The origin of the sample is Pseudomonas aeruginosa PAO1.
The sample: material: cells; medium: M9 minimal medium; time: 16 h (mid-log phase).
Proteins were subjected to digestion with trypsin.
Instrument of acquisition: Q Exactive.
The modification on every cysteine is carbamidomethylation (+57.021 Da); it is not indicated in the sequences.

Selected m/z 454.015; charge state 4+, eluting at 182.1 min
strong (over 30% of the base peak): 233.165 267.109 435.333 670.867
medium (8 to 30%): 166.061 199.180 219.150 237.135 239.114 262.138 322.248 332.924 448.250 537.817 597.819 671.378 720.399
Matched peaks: 199.180 is a2 | 262.138 is y2 | 537.817 is y9++ | 670.867 is y11++ | 720.399 is y12++
Peptide candidates:
  ILFVHESVLRPFLDK - probable
Elemental formula: C87H137N21O21 | Monoisotopic mass: 1812.0298 Da | Share of listed intensity explained: 26% | Taxon: Pseudomonas aeruginosa | Measured neutral mass: 1812.031 Da | Residues the ladder does not order: I1-F3, H5-E6, S7-L13, D14-K15